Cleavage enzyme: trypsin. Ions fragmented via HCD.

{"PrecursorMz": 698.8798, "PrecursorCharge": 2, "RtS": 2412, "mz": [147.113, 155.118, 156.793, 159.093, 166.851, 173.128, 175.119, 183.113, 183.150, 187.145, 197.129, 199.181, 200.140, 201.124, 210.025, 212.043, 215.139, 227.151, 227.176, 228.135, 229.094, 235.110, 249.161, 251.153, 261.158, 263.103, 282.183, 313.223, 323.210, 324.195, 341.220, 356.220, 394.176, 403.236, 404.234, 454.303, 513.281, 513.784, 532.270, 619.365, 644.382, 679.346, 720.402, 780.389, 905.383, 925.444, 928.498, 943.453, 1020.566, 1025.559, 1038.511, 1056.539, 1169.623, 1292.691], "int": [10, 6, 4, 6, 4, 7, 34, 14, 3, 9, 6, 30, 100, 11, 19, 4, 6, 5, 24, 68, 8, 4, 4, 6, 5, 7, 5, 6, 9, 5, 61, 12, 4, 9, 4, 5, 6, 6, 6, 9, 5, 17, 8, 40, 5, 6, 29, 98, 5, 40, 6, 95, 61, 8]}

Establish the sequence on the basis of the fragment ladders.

The precursor is at m/z 698.8798, its charge is 2+, and its neutral mass is 1395.745 Da.

y series, C-terminal residue first, counted from water plus a proton (19.018):
y1 175.119: +156.101 = R
y3 403.236: +228.117 = a gap consistent with D + L/I, or E + V
y4 532.270: +129.034 = E
y5 679.346: +147.076 = F
y6 780.389: +101.043 = T
y7 943.453: +163.064 = Y
y8 1056.539: +113.086 = L/I
y9 1169.623: +113.084 = L/I
Beyond the last y ion, up to the whole peptide (MH+): 227.13 = a gap consistent with A + R, or L/I + N, or Q + V

b fragments, read from the N-terminus, starting with one proton (1.007):
b2 228.135: +227.128 = a gap consistent with A + R, or L/I + N, or Q + V
b3 341.220: +113.085 = L/I
b4 454.303: +113.083 = L/I

From these steps alone: [227.128 Da]LLYTFE[228.117 Da]R. L is written for L/I.

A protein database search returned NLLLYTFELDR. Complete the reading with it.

Gap 227.128 -> NL (227.127)
Gap 228.117 -> LD (228.111)
Total: 1395.740 Da calculated, 1395.745 Da from the precursor.

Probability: 99%
Annotated peaks:
ion	m/z
y1	175.119
internal-LL-CO	199.181
a2	200.140
internal-LL	227.176
b2	228.135
a3	313.223
b3-H2O	323.210
b3-NH3	324.195
b3	341.220
y3	403.236
b4	454.303
y4	532.270
y5	679.346
y6	780.389
y7-H2O	925.444
y7	943.453
y8	1056.539
y9	1169.623